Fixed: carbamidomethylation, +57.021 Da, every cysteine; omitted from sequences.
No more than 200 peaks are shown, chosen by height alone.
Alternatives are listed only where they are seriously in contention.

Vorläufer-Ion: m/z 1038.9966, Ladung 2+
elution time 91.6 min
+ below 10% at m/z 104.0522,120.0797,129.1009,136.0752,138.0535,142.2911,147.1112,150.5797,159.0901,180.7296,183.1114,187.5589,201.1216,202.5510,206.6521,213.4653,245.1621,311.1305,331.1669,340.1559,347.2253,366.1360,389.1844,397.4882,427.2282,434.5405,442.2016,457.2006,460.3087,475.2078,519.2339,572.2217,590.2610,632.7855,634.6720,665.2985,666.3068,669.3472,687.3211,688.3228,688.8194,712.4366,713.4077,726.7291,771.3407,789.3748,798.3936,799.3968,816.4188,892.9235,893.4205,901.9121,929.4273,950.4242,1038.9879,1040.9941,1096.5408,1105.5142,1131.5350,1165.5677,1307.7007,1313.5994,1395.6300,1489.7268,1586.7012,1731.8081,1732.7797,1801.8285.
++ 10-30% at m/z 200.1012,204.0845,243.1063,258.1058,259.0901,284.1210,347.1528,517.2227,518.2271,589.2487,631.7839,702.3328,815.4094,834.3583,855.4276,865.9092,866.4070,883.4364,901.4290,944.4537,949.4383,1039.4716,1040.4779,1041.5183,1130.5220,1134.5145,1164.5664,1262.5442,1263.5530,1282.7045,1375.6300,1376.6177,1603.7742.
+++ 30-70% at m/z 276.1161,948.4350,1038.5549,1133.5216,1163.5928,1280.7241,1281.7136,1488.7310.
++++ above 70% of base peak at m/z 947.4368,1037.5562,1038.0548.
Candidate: SM(ox)GGKEDLIWELLNQAQE [confident, 99%]
Mods: oxidation on M2
Molecular formula: C89H141N23O32S
Calculated monoisotopic mass: 2075.9834 Da
Mass error: -2.3 ppm
Backbone bonds with an ion: 9 of 17
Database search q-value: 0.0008
From protein: Serotransferrin (TF, P02787)
Protein positions: 274-291
Precursor neutral mass: 2075.979 Da
Cleavage: one end was not made by the enzyme
Order not fixed by the main ion series: S1-L8, Q17-E18
Fragment assignments: 947.4368 = b(9)+, 1133.5216 = b(10)+, 1488.7310 = b(13)+, 276.1161 = y(2)+, 948.4350 = b(9)+ isotope, 258.1058 = y(2)-H2O+, 815.4094 = y(7)+, 834.3583 = b(8)+, 589.2487 = y(5)+, 1262.5442 = b(11)+, 866.4070 = b(15)++ isotope, 1375.6300 = b(12)+, 259.0901 = y(2)-NH3+, 901.4290 = b(16)++, 243.1063 = int NQ, 1130.5220 = y(9)+, 1263.5530 = b(11)+ isotope, 200.1012 = int QA, 865.9092 = b(15)++, 631.7839 = b(11)++, 702.3328 = y(6)+, 949.4383 = b(9)+ 2nd isotope, 944.4537 = y(8)+, 883.4364 = b(9)-CH4SO+, 347.1528 = y(3)+, 929.4273 = b(9)-H2O+, 1489.7268 = b(13)+ isotope, 816.4188 = y(7)+ isotope, 572.2217 = y(5)-NH3+, 1131.5350 = y(9)+ isotope, 892.9235 = b(16)-NH3++, 1038.9879 = prec++, 442.2016 = int NQAQ, 688.8194 = b(12)++ isotope, 475.2078 = y(4)+, 1801.8285 = b(16)+, 1105.5142 = a(10)+, 688.3228 = b(12)++, 893.4205 = b(16)-NH3++ isotope, 159.0901 = imm(W), 457.2006 = y(4)-H2O+, 798.3936 = y(7)-NH3+, 104.0522 = imm(M)

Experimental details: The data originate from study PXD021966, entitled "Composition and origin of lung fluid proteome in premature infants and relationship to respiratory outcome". Organism(s): Homo sapiens. Global proteomics of tracheal aspirate and plasma from intubated extremely premature infants with lung injury, to find the composition and origin of lung fluid proteins and candidate biomarkers of later respiratory outcome. This deposit contains tracheal aspirate and plasma runs from different infants. Experimental condition: material: tracheal aspirate; clinical group: intubated premature infant with lung injury. Digestion of the proteins employed trypsin. Data were collected with HCD fragmentation on Q Exactive.